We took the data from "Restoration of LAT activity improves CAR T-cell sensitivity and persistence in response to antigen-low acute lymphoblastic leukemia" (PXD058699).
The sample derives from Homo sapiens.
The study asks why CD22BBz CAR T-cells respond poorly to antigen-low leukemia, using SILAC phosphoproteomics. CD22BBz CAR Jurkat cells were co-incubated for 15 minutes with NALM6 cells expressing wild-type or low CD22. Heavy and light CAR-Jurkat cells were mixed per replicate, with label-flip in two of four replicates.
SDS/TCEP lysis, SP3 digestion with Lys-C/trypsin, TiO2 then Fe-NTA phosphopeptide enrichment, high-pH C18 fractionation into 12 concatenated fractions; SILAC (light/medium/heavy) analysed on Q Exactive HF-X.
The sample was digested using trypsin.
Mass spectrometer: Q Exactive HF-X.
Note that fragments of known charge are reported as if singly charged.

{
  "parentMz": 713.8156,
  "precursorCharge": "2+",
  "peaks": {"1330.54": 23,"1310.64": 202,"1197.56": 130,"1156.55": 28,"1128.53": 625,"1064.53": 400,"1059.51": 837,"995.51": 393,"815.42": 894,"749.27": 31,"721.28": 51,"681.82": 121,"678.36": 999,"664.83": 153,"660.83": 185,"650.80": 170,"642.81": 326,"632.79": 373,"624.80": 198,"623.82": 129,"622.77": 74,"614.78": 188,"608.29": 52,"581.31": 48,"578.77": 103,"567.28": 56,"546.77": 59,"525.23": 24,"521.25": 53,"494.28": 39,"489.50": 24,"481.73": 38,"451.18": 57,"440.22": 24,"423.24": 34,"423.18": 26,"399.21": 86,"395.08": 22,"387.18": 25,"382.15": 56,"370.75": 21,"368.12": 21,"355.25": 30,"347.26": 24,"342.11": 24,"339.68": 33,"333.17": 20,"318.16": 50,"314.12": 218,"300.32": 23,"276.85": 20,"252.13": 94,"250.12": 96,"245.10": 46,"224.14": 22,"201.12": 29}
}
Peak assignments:
- 423.24: y4
- 494.28: y5
- 581.31: y6
- 678.36: y7
- 339.68: y7++
- 815.42: y8
- 481.73: y9++
- 1059.51: y10
- 201.12: b2
- 368.12: b3
- 749.27: b6
- 399.21: y8-H2O++
- 995.51: y10-CH4SO
- 521.25: y10-H2O++
- 1128.53: y11-H3PO4
- 608.29: y12-H3PO4++
- 721.28: a6
- 664.83: precursor-H3PO4++
- 681.82: precursor-CH4SO++
- 245.10: internal PM[+15.9949]
- 382.15: internal PM[+15.9949]H
Match: ISS[+79.9663]PM[+15.9949]HPSAGGQR[+6.0201] (0.90); else IS[+79.9663]SPM[+15.9949]HPSAGGQR[+6.0201] (0.10)
PTMs: phosphorylation on S3, oxidation on M5 and a heavy SILAC label on R13
Calculated mass: 1425.6167 Da
Mass error: -0.1 ppm
Matched intensity: 57%
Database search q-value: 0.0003
Source protein: Transcription elongation factor SPT5 (SUPT5H, O00267)
Protein's organism: Homo sapiens
Precursor neutral mass: 1425.617 Da
Stretches of unproven order: I1-S2, G10-R13